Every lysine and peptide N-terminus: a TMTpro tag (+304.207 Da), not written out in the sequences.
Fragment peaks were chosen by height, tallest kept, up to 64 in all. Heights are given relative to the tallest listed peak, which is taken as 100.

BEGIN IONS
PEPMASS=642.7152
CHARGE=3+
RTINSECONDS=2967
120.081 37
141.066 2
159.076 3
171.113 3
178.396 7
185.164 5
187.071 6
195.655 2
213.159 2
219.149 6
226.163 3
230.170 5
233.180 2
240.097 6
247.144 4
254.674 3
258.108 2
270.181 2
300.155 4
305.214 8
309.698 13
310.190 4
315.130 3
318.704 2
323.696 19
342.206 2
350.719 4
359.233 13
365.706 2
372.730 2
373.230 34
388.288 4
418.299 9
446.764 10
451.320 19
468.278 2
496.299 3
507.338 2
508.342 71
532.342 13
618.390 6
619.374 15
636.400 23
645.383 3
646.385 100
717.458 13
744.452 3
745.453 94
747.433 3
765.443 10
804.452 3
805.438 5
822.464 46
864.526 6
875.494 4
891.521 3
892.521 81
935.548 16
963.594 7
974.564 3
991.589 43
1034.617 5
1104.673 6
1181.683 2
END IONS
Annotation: y1 +K at 451.320 | y1^2+ at 226.163 | y2 +G at 508.342 | y2^2+ at 254.674 | y3 +Q at 636.400 | y3^2+ at 318.704 | y4 +E at 765.443 | y5 +G at 822.464 | y6 +I at 935.548 | y6^2+ at 468.278 | y7 +V at 1034.617 | y8 +F at 1181.683 | b1 +L at 418.299 | b2 +N at 532.342 | b3 +N at 646.385 | b4 +V at 745.453 | b5 +F at 892.521 | b6 +V at 991.589 | b7 +I at 1104.673 | y3-NH3 at 619.374 | y3-NH3^2+ at 310.190 | y4-H2O at 747.433 | y5-H2O at 804.452 | y5-NH3 at 805.438 | b5-NH3 at 875.494 | b6-NH3 at 974.564 | a3 at 618.390 | a4 at 717.458 | a5 at 864.526 | a6 at 963.594 | internal GE-CO at 159.076 | internal IG at 171.113 | internal VI-CO at 185.164 | internal GE at 187.071 | internal VI at 213.159 | internal VF-CO at 219.149 | internal EQ-H2O at 240.097 | internal VF at 247.144 | internal EQ at 258.108 | internal VIG at 270.181 | internal IGE at 300.155 | internal GEQ at 315.130 | immonium F at 120.081 | intact tag at 305.214
Peptide: LNNVFVIGEQGK
Probability: 0.99
Modifications: only the fixed ones
Share of listed intensity explained: 84%
Bonds covered: 11 of 11
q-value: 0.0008
Measured neutral mass: 1925.124 Da
Stretches of unproven order: none

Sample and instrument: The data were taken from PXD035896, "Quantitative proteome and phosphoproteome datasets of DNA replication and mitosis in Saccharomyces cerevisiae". Species sampled: Saccharomyces cerevisiae. Conditions of this sample: strain: W303; material: cells; genotype: wild type; medium: YEPD (yeast extract, peptone, glucose); method: TMT isobaric labelling. Proteins were subjected to digestion with trypsin. The technique used to fragment the peptides was HCD.